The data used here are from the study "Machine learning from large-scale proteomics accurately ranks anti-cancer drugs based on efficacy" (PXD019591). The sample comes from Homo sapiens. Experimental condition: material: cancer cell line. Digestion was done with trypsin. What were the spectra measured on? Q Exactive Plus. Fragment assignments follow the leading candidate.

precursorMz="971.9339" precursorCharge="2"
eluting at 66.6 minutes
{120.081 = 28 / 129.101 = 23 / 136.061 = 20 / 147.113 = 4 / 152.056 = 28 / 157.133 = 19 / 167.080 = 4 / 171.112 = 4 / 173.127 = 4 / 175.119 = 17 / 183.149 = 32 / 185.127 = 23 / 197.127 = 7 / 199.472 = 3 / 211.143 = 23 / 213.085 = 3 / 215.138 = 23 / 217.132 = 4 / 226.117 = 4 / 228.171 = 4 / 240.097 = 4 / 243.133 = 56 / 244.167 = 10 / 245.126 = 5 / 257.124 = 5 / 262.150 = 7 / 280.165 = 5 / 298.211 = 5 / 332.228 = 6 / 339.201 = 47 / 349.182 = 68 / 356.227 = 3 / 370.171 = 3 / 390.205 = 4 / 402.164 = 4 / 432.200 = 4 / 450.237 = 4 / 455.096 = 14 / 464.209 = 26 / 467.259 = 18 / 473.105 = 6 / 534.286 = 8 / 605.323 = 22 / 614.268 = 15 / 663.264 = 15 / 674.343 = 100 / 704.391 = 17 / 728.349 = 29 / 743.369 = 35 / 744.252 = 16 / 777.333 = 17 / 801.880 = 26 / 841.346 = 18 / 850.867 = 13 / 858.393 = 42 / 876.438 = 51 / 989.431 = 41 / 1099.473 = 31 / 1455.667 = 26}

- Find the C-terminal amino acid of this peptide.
  R (arginine).

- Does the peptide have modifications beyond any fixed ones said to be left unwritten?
  Yes, the peptide has phosphorylation on S10.

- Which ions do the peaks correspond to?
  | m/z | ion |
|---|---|
| 175.119 | y1 |
| 262.150 | y2 |
| 349.182 | y3 |
| 464.209 | y4 |
| 674.343 | y6 |
| 841.346 | y7 |
| 777.333 | y13 2+ |
| 850.867 | y14 2+ |
| 243.133 | b2 |
| 390.205 | b3 |
| 245.126 | y2-NH3 |
| 743.369 | y7-H3PO4 |
| 858.393 | y8-H3PO4 |
| 989.431 | y9-H3PO4 |
| 663.264 | y11-H2O 2+ |
| 728.349 | y13-H3PO4 2+ |
| 801.880 | y14-H3PO4 2+ |
| 215.138 | a2 |
| 183.149 | internal PL-CO |
| 211.143 | internal PL |
| 257.124 | internal QQ |
| 339.201 | internal PLQ |
| 467.259 | internal PLQQ |
| 120.081 | imm(F) |

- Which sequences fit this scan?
  LEFPLQQMDS(+79.97)PLDSSR [99%]

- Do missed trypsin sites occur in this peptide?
  Missed cleavages: none.

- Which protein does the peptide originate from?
  Translation initiation factor eIF2B subunit epsilon (EIF2B5, Q13144), residues 601 to 616.